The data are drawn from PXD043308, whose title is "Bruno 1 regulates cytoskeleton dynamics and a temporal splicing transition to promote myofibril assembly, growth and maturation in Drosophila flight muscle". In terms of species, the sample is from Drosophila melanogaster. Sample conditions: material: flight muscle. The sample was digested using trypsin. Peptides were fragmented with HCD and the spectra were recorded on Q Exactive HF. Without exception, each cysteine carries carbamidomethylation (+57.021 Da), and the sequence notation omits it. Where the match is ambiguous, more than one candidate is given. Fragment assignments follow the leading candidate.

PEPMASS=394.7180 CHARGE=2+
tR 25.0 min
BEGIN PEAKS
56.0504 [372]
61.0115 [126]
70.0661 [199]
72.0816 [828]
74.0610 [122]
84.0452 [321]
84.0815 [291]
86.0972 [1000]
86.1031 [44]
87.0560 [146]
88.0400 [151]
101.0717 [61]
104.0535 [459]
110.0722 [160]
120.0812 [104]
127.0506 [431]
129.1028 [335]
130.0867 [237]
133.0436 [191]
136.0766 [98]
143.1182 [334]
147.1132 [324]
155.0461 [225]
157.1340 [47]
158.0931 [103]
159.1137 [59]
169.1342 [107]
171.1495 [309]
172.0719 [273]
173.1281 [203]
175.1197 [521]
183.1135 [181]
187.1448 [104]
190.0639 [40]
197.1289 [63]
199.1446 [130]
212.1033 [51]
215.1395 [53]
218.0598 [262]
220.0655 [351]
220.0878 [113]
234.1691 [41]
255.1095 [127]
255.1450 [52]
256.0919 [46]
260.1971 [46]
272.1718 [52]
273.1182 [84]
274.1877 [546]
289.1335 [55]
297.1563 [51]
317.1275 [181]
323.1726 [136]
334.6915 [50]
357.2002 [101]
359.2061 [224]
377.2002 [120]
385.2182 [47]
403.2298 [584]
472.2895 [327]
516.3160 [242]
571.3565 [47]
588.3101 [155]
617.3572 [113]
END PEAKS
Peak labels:
72.0816	imm. V
74.0610	imm. T
84.0452	imm. E-H2O
86.0972	imm. L/I
87.0560	imm. N
155.0461	b2-NH3
158.0931	y1-NH3
172.0719	b2
175.1197	y1
255.1095	b3-H2O
256.0919	b3-NH3
273.1182	b3
274.1877	y2
357.2002	y6-H2O(2+)
385.2182	y3-H2O
403.2298	y3
516.3160	y4
617.3572	y5
Candidate sequences:
1) GNTLEVR (0.99)
Modified residues: none; Monoisotopic mass: 787.4188 Da; Precursor error: +3.3 ppm; Explained intensity: 42%; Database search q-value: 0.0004; Source protein: Terribly reduced optic lobes, isoform BD (trol, A0ACD4DAU3); Position in protein: 2938-2944; Neutral mass: 787.421 Da; Order not shown by the fragments: G1-N2